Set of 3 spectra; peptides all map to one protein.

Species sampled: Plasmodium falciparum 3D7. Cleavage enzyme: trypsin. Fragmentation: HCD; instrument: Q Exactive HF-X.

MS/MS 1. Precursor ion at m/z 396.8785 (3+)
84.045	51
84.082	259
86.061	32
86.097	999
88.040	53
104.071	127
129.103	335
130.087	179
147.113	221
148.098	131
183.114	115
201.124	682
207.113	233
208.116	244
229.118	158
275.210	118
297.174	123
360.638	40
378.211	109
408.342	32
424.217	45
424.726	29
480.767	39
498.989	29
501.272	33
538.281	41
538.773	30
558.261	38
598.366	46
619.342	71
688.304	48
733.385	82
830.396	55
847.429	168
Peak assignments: 147.113: y1 +K, 275.210: y2 +K, 619.342: y5 +TQD, 733.385: y6 +N, 847.429: y7 +N, 424.217: y7 2+, 229.118: b2 +LD, 129.103: y1-H2O, 130.087: y1-NH3, 501.272: y4-NH3, 830.396: y7-NH3, 201.124: a2, 84.045: immonium Q-NH3, 84.082: immonium K-NH3, 86.097: immonium L/I, 88.040: immonium D
Match: LDINNTQDKK, confident

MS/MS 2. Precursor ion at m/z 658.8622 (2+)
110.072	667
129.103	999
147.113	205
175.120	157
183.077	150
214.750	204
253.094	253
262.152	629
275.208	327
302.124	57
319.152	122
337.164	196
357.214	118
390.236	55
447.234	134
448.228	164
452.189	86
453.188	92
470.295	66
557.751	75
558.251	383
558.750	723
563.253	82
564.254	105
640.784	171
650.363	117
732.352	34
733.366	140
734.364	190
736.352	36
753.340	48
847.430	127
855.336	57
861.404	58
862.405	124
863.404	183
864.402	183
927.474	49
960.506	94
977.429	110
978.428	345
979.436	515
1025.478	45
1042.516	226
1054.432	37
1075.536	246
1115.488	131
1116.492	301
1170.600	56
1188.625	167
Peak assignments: 147.113: y1 +K, 275.208: y2 +K, 390.236: y3 +D, 847.430: y7, 960.506: y8 +I, 1075.536: y9 +D, 1188.625: y10 +L, 357.214: b3 +KLD, 470.295: b4 +I, 927.474: b8, 1042.516: b9 +D, 1170.600: b10 +K, 129.103: y1-H2O, 1025.478: b9-NH3
Match: KLDINNTQDKK, confident

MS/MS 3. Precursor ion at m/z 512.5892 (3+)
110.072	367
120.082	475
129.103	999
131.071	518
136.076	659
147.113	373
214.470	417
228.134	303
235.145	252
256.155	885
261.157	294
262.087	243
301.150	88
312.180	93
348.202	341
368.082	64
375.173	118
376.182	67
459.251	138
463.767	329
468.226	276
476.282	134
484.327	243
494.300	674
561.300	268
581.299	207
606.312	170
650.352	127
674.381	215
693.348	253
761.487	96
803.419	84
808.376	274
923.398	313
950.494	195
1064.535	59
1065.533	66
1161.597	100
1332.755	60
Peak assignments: 147.113: y1 +K, 261.157: y2 +N, 376.182: y3 +D, 561.300: y5 +GK, 674.381: y6 +L, 803.419: y7 +E, 950.494: y8 +F, 1064.535: y9 +N, 1161.597: y10 +P, 581.299: y10 2+, 228.134: b2 +LN, 375.173: b3 +M[Oxidation], 129.103: y1-H2O, 301.150: internal GKD, 120.082: immonium F, 1065.533: y9 M+1
Match: LNM[Oxidation]PNFELGKDNK, confident

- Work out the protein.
  Elongation factor 1-gamma, putative (PF3D7_1338300, A0A5K1K967).

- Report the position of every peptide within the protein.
  LNMPNFELGKDNK (28-40), KLDINNTQDKK (377-387), LDINNTQDKK (378-387).

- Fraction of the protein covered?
  covered=24; length=411 residues; coverage=6%